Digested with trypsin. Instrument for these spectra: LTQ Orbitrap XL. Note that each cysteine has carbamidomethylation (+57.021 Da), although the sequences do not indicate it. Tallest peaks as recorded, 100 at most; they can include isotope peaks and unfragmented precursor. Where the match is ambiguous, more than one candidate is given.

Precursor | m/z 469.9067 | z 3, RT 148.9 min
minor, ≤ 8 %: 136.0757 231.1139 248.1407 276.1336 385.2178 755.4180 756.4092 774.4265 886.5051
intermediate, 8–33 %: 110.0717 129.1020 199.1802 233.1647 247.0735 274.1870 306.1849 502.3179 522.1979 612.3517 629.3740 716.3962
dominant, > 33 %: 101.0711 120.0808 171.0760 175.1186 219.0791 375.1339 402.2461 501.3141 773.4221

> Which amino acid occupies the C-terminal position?
That is arginine (R).

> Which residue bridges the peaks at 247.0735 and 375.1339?
The gap is 128.0604, which matches glutamine (Q), residue mass 128.0586.

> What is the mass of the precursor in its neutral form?
1406.698 Da; that is (m/z − 1.00728) times 3.

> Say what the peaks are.
175.1186 [y1] | 274.1870 [y2] | 402.2461 [y3] | 501.3141 [y4] | 629.3740 [y5] | 716.3962 [y6] | 773.4221 [y7] | 886.5051 [y8] | 247.0735 [b2] | 375.1339 [b3] | 522.1979 [b4] | 385.2178 [y3-NH3] | 612.3517 [y5-NH3] | 755.4180 [y7-H2O] | 756.4092 [y7-NH3] | 219.0791 [a2] | 248.1407 [internal QF-CO] | 276.1336 [internal QF] | 101.0711 [imm. Q] | 120.0808 [imm. F] | 502.3179 [y4 M+1] | 774.4265 [y7 M+1]

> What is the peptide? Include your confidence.
DMQFLGSQVQVR - firm, 99%

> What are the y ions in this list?
y1, y2, y3, y4, y5, y6, y7 and y8.

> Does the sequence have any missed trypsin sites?
The peptide contains none.